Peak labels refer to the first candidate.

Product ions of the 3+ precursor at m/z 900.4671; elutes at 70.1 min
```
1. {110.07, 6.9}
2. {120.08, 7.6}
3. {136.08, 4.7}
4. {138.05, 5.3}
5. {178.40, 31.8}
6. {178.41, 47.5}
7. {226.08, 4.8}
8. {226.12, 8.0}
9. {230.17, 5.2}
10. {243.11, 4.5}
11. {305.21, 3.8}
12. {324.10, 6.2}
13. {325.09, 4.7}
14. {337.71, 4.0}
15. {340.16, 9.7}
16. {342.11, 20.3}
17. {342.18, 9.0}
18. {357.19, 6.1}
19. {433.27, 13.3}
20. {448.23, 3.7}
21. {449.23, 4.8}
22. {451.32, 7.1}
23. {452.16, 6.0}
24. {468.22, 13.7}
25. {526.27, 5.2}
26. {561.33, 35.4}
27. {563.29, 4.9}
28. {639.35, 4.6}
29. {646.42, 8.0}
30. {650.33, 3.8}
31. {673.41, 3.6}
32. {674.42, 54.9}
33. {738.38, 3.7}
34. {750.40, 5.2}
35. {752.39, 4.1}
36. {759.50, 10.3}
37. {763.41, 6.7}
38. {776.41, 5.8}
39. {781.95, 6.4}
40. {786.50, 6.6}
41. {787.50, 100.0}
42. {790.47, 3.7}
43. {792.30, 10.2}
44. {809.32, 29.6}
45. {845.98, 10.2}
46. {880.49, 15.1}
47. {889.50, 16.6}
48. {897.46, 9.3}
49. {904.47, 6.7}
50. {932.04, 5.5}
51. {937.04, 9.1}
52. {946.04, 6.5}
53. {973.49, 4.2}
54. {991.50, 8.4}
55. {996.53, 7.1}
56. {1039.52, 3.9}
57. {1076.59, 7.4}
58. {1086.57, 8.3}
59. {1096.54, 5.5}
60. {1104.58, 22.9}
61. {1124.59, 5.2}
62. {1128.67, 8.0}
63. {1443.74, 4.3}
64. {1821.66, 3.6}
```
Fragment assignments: y2 +C(+57.02)Y (342.11), y6 (809.32), b1 +(+304.21)-Q (433.27), b2 +Q (561.33), b3 +L (674.42), b4 +L (787.50), b7 +PPF (1128.67), b11++ (781.95), b12++ +Q (845.98), b13++ +S (889.50), b14++ +L (946.04), y2-H2O (324.10), y3-H2O (452.16), y6-NH3 (792.30), b13-H2O++ (880.49), b14-H2O++ (937.04), a3 (646.42), a4 (759.50), int(PQ) (226.12), int(QN) (243.11), int(PQN) (340.16), int(PPF) (342.18), int(PQNQ) (468.22), int(PPFPS) (526.27), int(PSLHQ) (563.29), int(PPFPSL) (639.35), int(PSLHQS) (650.33), immonium H (110.07), immonium F (120.08), immonium Y (136.08), tag ion (305.21)
Proposed peptide: (+304.21)-QQLLPPFPSLHQSLPQNQC(+57.02)Y
Reliability: almost certain
PTMs: a TMTpro tag on the N-terminus and carbamidomethylation on C19
Elemental formula: C116[13C]7H188N30[15N]2O34S
Calculated mass: 2698.3862 Da
Cleavages seen: 10 of 19
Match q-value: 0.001
Protein: Histone-lysine N-methyltransferase EHMT1 (EHMT1, Q9H9B1)
Protein's organism: Homo sapiens
Order taken from the database: P5-F7, P8-H11, P15-Q18, C19-Y20

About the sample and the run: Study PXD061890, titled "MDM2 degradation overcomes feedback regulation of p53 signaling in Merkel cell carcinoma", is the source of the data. Material from Homo sapiens was analysed. Proteins were cut into peptides with trypsin. Instrument = Orbitrap Fusion Lumos; fragmentation = HCD.